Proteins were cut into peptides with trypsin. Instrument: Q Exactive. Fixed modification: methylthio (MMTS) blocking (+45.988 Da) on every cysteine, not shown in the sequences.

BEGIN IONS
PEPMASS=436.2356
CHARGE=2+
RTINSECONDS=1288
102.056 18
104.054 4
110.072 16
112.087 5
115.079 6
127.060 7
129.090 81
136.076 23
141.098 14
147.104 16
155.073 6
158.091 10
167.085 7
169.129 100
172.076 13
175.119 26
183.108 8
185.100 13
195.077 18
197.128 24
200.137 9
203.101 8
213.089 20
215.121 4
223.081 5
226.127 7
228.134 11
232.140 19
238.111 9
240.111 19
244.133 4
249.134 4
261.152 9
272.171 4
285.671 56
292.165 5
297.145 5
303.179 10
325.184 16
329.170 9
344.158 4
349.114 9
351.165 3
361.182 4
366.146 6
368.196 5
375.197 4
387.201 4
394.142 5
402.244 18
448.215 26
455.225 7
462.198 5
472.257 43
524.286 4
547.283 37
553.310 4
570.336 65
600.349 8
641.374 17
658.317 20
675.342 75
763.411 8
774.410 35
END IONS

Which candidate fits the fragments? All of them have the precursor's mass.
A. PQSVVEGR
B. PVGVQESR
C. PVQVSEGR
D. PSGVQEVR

(C)
Matches (b and y ions) = 4 for A, 4 for B, 9 for C and 2 for D.

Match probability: 99%
Fragment assignments:
675.34,y6
547.28,y5
774.41,y7
448.22,y4
175.12,y1
197.13,b2
658.32,y6-NH3
232.14,y2
102.06,immonium E
325.18,b3
158.09,y1-NH3
329.17,y6-H2O++
112.09,immonium R-NH3
344.16,y3-NH3
361.18,y3